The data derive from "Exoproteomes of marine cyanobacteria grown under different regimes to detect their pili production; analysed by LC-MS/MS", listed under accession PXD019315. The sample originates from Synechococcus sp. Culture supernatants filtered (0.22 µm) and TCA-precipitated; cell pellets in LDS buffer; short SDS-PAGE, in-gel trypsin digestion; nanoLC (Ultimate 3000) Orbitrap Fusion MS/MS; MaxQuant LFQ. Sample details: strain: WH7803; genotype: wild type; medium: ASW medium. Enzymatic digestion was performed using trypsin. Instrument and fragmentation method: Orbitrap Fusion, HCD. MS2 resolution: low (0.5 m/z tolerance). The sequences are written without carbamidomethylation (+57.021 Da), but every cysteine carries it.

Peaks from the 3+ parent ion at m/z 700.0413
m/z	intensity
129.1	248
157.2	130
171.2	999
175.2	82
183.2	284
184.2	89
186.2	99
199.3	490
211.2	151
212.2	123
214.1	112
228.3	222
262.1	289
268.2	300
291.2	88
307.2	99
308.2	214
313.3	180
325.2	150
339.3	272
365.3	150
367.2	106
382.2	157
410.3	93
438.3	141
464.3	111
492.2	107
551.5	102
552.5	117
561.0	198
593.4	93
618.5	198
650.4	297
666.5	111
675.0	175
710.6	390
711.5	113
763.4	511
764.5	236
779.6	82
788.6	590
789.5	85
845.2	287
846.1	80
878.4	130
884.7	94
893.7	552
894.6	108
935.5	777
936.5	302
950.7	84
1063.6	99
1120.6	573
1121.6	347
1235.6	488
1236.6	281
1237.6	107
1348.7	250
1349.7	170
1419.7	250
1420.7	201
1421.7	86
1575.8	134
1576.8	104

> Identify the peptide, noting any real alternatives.
VVNPLGVALDGKGDLGTTESR
Match probability: 0.99

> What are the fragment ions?
157.2: y1-H2O or b3^2
171.2: a2
175.2: y1
199.3: b2
262.1: y2
313.3: b3
382.2: a4 or y7^2
410.3: b4
492.2: y4
561.0: y11^2
593.4: y5
618.5: y12^2
650.4: y6
675.0: y13^2
710.6: y14^2
763.4: y7
764.5: y7+i
779.6: y16-H2O^2
788.6: y16^2
845.2: y17^2
878.4: y8
884.7: y18-H2O^2
893.7: y18^2
935.5: y9
936.5: y9+i
950.7: y19^2
1063.6: y10
1120.6: y11
1121.6: y11+i
1235.6: y12
1236.6: y12+i
1348.7: y13
1349.7: y13+i
1419.7: y14
1420.7: y14+i
1575.8: y16
1576.8: y16+i

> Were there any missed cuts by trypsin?
1, after K12.

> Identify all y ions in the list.
y1, y2, y4, y5, y6, y7, y8, y9, y10, y11, y12, y13, y14, y16, y17, y18 and y19.

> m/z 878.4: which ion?
m/z 878.4, ion y8, the last 8 residues (DLGTTESR), charge 1+.